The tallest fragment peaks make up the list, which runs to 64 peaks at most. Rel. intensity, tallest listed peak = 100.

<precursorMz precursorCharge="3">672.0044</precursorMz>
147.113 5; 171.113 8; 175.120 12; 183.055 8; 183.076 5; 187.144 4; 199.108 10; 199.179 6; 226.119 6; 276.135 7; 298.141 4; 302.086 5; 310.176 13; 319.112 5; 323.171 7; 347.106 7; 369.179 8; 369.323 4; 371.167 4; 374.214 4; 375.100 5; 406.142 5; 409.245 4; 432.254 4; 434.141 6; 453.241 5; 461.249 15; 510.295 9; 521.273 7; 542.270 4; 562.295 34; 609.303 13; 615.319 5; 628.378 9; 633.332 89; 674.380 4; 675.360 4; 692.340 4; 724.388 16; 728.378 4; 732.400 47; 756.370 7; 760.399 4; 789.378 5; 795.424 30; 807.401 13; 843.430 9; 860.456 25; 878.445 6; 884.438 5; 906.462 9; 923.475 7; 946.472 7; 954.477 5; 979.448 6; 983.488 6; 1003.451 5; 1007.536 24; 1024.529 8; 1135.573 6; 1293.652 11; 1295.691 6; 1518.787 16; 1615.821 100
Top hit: [Acetyl]-SAPTPPQTGQFQVATSAQR
Conf.: 99%
Mods: acetylation on the N-terminus | Molecular formula: C86H136N26O30 | Monoisotopic mass: 2012.9916 Da | Intensity explained: 62% | Source protein: Translocation protein SEC62 (SEC62, Q5AI21) | Protein positions: 2-20 | Organism: Candida albicans | Precursor neutral mass: 2012.991 Da
Peak identities: 171.11 is int. VA; 175.12 is y1+; 183.08 is b2-H2O+; 199.11 is int. PT; 226.12 is int. PQ; 276.14 is int. QF; 298.14 is b3+; 323.17 is int. PPQ; 374.21 is y3+; 461.25 is y4+; 521.27 is int. PTPPQ; 562.30 is y5+; 609.30 is int. PPQTGQ; 615.32 is y6-H2O+; 633.33 is y6+; 732.40 is y7+; 843.43 is y8-NH3+; 860.46 is y8+; 1007.54 is y9+; 1135.57 is y10+; 1293.65 is y12+; 1518.79 is y14+; 1615.82 is y15+

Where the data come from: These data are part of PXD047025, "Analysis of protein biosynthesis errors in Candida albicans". The sample comes from Candida albicans. Sample conditions: strain: T0; genotype: wild type; material: cells; medium: YPD; time: exponential phase (OD 1.0-1.5). Digestion: trypsin. The measurements were made on Q Exactive.